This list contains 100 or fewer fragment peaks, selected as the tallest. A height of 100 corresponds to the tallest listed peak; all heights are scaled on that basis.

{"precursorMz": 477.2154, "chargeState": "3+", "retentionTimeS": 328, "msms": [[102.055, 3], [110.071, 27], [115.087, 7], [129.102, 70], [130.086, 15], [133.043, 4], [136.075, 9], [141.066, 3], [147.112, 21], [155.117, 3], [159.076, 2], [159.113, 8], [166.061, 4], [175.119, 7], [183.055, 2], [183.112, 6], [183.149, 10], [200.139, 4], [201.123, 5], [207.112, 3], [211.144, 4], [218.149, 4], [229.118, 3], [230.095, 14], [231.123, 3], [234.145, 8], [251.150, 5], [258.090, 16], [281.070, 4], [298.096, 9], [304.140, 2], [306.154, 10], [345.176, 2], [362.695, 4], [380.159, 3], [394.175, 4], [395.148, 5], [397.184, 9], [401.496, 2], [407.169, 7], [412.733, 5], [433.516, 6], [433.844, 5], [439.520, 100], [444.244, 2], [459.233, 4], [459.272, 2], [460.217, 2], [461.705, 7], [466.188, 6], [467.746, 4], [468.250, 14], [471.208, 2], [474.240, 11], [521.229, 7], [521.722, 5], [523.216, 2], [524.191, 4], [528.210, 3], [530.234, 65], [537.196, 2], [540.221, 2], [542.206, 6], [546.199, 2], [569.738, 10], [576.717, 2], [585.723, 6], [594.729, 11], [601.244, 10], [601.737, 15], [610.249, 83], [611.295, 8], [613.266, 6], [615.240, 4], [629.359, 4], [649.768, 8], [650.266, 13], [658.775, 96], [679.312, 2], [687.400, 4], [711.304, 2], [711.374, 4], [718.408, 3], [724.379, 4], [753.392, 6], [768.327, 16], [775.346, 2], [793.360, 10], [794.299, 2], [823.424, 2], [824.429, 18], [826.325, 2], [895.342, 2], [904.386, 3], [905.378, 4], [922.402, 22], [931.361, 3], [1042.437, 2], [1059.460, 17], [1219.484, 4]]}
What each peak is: {"147.112": "y1 +K", "234.145": "y2 +S", "394.175": "y3 +C(cam)", "523.216": "y4 +E", "679.312": "y5 +R", "793.360": "y6 +N", "397.184": "y6++", "922.402": "y7 +E", "461.705": "y7++", "1059.460": "y8 +H", "530.234": "y8++", "1219.484": "y9 +C(cam)", "610.249": "y9++", "407.169": "y9+++", "658.775": "y10++ +P", "439.520": "y10+++", "211.144": "b2 +LP", "129.102": "y1-H2O", "130.086": "y1-NH3", "775.346": "y6-H2O", "904.386": "y7-H2O", "905.378": "y7-NH3", "1042.437": "y8-NH3", "521.229": "y8-H2O++", "521.722": "y8-NH3++", "601.244": "y9-H2O++", "601.737": "y9-NH3++", "649.768": "y10-H2O++", "650.266": "y10-NH3++", "183.149": "a2", "471.208": "p-H2O+++", "230.095": "internal PC(cam)-CO", "258.090": "internal PC(cam)", "298.096": "internal C(cam)H", "395.148": "internal PC(cam)H", "524.191": "internal PC(cam)HE", "102.055": "E immonium", "110.071": "H immonium", "133.043": "C(cam) immonium"}
Candidate: LPC(cam)HENREC(cam)SK, 0.99
Modifications: carbamidomethylation on C3 and carbamidomethylation on C9; Calculated monoisotopic mass: 1428.6238 Da; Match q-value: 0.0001; Source protein: Isoform C of Fibulin-1 (FBLN1, P23142-4); Protein positions: 571-581; Measured neutral mass: 1428.624 Da; Order taken from the database: none

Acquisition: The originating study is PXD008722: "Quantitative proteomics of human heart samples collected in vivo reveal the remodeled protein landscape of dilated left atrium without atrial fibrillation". The specimen is from Homo sapiens. Tissue homogenized, TCA precipitated, reduced/alkylated, Lys-C/trypsin in-solution digest, C18 SepPak desalting, high-pH reversed-phase prefractionation into 12 fractions; nano-LC C18 1 h gradient, Q Exactive HF, positive ESI, data-dependent Top12 HCD. Proteins were subjected to digestion with trypsin. Peptides were fragmented with HCD.